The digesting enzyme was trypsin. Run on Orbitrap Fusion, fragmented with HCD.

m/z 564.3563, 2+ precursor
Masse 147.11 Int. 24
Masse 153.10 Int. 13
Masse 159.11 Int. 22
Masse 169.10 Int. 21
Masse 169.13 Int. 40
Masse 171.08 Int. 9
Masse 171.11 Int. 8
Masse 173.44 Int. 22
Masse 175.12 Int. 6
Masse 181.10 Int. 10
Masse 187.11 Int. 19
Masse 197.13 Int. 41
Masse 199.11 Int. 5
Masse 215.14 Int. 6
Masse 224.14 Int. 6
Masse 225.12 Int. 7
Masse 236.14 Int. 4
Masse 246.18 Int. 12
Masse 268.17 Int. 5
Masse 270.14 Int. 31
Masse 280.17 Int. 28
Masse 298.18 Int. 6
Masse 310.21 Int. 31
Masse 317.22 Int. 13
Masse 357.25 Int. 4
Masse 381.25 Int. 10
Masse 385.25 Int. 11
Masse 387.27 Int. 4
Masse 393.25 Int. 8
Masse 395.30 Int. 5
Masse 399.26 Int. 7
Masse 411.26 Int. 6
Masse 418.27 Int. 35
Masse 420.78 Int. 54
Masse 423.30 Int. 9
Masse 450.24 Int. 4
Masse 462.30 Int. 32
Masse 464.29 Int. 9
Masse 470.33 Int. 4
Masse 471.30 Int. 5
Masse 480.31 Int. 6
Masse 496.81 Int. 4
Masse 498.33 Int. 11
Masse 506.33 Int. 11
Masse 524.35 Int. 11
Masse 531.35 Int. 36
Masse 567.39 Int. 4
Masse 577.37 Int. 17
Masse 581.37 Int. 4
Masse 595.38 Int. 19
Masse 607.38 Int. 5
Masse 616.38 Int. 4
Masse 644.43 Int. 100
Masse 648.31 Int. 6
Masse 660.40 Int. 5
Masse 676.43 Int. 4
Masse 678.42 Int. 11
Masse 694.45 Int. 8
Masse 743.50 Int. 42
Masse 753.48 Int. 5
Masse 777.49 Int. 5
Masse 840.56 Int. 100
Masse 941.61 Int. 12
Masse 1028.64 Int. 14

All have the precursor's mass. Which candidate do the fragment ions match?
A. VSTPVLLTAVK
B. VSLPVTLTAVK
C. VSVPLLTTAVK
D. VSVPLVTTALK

Option A. How many b and y ions match? 13 for A, 9 for B, 8 for C and 6 for D.

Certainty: 0.99
Fragment matches: y1 147.11, a2 159.11, b2-H2O 169.10, internal-PV-CO 169.13, internal-AV 171.11, internal-TP-H2O 181.10, b2 187.11, internal-PV 197.13, internal-TP 199.11, internal-LT 215.14, y2 246.18, b3-H2O 270.14, internal-TPV-H2O 280.17, internal-TPV 298.18, internal-PVL 310.21, y3 317.22, internal-LTAV 385.25, internal-LLTA 399.26, internal-TPVL 411.26, y4 418.27, y8^2 420.78, internal-PVLL 423.30, y9-H2O^2 462.30, y9^2 471.30, internal-PVLLT 524.35, y5 531.35, internal-PVLLTA 595.38, y6 644.43, y7 743.50, y8 840.56, y9 941.61, y10 1028.64